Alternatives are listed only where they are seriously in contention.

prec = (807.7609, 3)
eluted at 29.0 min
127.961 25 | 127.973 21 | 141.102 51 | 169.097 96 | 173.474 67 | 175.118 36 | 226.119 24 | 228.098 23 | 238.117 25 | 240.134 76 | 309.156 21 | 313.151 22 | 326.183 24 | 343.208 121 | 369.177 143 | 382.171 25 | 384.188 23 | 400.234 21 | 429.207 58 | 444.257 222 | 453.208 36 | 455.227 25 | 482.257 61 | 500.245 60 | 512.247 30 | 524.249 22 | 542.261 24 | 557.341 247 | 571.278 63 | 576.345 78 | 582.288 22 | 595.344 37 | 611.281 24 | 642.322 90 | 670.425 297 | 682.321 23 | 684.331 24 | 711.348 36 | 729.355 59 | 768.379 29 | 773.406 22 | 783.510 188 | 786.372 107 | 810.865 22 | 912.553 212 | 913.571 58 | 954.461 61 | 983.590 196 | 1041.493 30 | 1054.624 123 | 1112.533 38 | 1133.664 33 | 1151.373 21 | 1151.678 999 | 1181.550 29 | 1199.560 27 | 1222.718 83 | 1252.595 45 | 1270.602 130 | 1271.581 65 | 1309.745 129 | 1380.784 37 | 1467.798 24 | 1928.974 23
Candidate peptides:
  ADK[GG]AAASGPASASAPAAEILLTPAR (confident, 99%)
Mods: a diglycine remnant of ubiquitin on K3 | Chemical formula: C103H173N31O36 | Calculated monoisotopic mass: 2420.2660 Da | Error: -2.1 ppm | Explained intensity: 86% | Protein match: Integral membrane protein 2C (Itm2c, Q91VK4) | Protein positions: 18-42 | Precursor neutral mass: 2420.261 Da | Order not shown by the fragments: A1-K3, P9-A10, P23-A24
Peaks accounted for:
175.12: y1
343.21: y3
444.26: y4
557.34: y5
670.43: y6
783.51: y7
912.55: y8
983.59: y9
1054.62: y10
1151.68: y11
576.35: y11²⁺
1222.72: y12
1309.75: y13
1380.78: y14
1467.80: y15
429.21: b3
500.25: b4
571.28: b5
642.32: b6
729.36: b7
786.37: b8
954.46: b10
1041.49: b11
1112.53: b12
1199.56: b13
1270.60: b14
684.33: b15²⁺
326.18: y3-NH3
1133.66: y11-H2O
313.15: b6-NH3²⁺
711.35: b7-H2O
512.25: b11-H2O²⁺
1181.55: b13-H2O
1252.60: b14-H2O
141.10: int PA-CO
169.10: int PA
226.12: int GPA
240.13: int APA
369.18: int PAAE
595.34: int PAAEIL

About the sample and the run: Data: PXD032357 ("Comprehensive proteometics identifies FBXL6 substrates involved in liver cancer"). Sample source (organism): Mus musculus. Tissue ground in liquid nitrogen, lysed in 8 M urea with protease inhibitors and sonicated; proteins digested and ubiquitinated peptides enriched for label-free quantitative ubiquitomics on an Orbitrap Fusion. Recorded for this sample: material: liver tissue; health: hepatocellular carcinoma. Enzyme used for proteolysis: trypsin. Fragment spectra were generated by HCD and measured on Orbitrap Fusion.